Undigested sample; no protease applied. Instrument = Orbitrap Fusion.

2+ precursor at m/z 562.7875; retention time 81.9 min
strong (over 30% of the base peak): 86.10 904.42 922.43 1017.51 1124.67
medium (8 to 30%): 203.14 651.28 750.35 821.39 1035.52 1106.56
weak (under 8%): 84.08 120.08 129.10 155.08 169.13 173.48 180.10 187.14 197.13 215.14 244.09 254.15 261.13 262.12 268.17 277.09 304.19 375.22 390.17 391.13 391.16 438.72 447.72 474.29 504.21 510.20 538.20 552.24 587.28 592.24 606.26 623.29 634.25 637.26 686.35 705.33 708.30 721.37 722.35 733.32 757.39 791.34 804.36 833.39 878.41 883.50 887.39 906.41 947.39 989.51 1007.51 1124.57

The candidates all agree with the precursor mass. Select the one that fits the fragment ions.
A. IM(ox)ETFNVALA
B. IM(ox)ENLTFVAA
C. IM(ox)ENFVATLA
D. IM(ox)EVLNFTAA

C fits best.

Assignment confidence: 0.99
Ions assigned: 86.10 imm. L/I, 120.08 imm. F, 187.14 internal-TL-CO, 197.13 b2-CH4SO, 203.14 y2, 215.14 internal-TL, 244.09 internal-EN, 261.13 b2, 262.12 internal-NF, 277.09 internal-M(ox)E, 304.19 y3, 375.22 y4, 390.17 b3, 391.13 internal-M(ox)EN, 391.16 internal-ENF, 474.29 y5, 504.21 b4, 538.20 internal-M(ox)ENF, 587.28 b5-CH4SO, 623.29 a5, 634.25 b5-NH3, 651.28 b5, 686.35 b6-CH4SO, 722.35 a6, 733.32 b6-NH3, 750.35 b6, 757.39 b7-CH4SO, 804.36 b7-NH3, 821.39 b7, 904.42 b8-H2O, 922.43 b8, 1017.51 b9-H2O, 1035.52 b9